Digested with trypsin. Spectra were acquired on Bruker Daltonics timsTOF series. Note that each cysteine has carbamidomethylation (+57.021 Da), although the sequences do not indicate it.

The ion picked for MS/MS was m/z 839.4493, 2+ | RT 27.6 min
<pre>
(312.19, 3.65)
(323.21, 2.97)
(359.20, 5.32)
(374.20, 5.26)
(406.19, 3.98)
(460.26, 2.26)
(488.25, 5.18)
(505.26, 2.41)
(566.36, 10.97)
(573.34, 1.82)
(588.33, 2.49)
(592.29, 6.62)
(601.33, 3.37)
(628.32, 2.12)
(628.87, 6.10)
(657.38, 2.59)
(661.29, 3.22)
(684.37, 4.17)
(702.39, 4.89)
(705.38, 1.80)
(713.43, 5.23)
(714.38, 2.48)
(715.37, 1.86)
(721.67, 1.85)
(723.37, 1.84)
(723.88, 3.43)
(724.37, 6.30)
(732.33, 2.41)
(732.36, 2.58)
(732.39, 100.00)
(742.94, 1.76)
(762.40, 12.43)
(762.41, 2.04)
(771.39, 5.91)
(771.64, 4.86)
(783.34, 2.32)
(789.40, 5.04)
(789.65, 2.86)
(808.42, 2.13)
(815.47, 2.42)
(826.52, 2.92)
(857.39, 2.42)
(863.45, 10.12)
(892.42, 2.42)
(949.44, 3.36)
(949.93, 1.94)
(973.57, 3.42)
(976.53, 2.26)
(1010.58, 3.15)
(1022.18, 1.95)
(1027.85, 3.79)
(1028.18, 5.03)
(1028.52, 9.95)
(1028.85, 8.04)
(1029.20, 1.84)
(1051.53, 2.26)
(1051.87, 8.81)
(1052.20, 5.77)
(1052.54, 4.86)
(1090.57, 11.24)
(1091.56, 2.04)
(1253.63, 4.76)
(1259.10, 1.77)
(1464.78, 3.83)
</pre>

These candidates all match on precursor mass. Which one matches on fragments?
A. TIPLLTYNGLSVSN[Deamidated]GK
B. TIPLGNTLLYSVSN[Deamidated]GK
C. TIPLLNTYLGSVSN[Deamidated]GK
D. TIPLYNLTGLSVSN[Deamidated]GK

Candidate D.

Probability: 95%
Peaks accounted for:
- b3, 312.19
- internal PLY, 374.20
- y4, 406.19
- internal PLYN, 488.25
- y5, 505.26
- b5, 588.33
- y6, 592.29
- internal PLYNL, 601.33
- b6-H2O, 684.37
- b6, 702.39
- y7, 705.38
- y14-H2O^2+, 723.37
- y14-NH3^2+, 723.88
- y14^2+, 732.39
- y8, 762.40
- b7, 815.47
- y9, 863.45
- y10, 976.53
- y11, 1090.57
- y12, 1253.63